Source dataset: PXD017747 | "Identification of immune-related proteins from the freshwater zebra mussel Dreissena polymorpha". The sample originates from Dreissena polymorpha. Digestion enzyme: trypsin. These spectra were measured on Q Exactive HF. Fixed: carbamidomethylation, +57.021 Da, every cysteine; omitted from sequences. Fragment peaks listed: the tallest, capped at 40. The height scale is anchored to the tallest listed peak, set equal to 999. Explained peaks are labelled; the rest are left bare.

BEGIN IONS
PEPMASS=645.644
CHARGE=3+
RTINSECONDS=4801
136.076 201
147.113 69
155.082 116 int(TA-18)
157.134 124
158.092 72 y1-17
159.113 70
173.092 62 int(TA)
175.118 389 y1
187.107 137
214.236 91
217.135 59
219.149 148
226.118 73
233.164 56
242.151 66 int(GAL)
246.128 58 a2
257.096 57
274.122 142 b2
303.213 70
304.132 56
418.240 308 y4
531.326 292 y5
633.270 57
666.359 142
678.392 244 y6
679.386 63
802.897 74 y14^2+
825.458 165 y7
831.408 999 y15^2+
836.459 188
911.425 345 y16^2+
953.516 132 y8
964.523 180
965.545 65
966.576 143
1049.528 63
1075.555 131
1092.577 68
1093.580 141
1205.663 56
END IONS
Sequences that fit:
  LCGGALLCDQFFITAAR with a sodium ion in place of a proton (+21.982 Da); the site is not settled - 0.90